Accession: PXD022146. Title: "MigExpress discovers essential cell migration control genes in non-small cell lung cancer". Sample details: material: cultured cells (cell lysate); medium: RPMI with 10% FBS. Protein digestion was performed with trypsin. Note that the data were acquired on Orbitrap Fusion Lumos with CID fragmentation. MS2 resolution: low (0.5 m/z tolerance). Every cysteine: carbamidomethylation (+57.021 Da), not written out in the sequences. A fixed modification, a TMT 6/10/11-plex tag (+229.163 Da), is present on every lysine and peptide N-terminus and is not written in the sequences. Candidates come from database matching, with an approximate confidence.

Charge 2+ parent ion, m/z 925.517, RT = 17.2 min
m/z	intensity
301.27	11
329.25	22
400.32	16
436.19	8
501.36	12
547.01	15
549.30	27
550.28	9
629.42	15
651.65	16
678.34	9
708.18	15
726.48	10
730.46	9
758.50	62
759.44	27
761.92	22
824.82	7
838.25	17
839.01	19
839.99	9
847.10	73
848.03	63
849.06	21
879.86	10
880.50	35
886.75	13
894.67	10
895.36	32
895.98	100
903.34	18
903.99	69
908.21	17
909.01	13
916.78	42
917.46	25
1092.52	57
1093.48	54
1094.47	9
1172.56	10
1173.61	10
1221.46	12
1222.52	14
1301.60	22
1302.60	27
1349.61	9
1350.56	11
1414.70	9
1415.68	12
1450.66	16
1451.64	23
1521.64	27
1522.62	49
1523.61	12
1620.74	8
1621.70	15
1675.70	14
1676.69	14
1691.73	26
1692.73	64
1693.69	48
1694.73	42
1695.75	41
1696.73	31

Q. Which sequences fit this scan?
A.
* VATQEGKEITCR: 99%

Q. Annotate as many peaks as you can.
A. 436.19 (y3), 549.30 (y4), 678.34 (y5), 1092.52 (y7), 547.01 (y7²⁺), 1221.46 (y8), 1349.61 (y9), 1450.66 (y10), 1521.64 (y11), 329.25 (b1), 400.32 (b2), 501.36 (b3), 629.42 (b4), 758.50 (b5), 1172.56 (b7), 1301.60 (b8), 1414.70 (b9), 1675.70 (b11), 301.27 (a1), 730.46 (a5), 916.78 (p-H2O²⁺), 550.28 (y4 M+1), 759.44 (b5 M+1), 1676.69 (b11 M+1)